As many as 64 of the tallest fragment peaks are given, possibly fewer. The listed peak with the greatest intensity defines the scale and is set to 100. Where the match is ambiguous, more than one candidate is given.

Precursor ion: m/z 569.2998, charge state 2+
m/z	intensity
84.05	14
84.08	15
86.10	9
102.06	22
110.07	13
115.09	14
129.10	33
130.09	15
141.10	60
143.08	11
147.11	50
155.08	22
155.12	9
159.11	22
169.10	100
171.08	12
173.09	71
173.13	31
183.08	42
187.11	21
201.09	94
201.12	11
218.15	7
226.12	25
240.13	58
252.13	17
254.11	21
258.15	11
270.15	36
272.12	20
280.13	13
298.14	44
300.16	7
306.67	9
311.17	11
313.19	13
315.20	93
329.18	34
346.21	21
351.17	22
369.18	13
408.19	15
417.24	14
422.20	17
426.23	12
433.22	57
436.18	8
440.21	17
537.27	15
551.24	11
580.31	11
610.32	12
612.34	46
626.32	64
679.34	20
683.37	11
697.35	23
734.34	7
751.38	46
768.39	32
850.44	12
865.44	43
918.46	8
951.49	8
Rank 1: VSTVGNYAAQK, near certain
Calculated monoisotopic mass: 1136.5826 Da
Precursor error: +2.2 ppm
Explained intensity: 29%
Cleavages seen: 7 of 10
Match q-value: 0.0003
Measured neutral mass: 1136.585 Da
Stretches of unproven order: V1-S2, G5-N6, A9-Q10
Marked peaks:
ion	m/z
y1	147.11
y3	346.21
y4	417.24
y5	580.31
y7	751.38
y8	850.44
y9	951.49
b2	187.11
y1-H2O	129.10
y1-NH3	130.09
y2-NH3	258.15
y3-NH3	329.18
y7-NH3	734.34
b2-H2O	169.10
b3-H2O	270.15
b5-H2O	426.23
a2	159.11
immonium Q-NH3	84.05
immonium K-NH3	84.08

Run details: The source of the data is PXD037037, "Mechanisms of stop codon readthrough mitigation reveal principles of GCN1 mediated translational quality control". Species in the dataset: Caenorhabditis elegans and Homo sapiens. Digestion protease: trypsin. Acquisition: HCD on Q Exactive HF.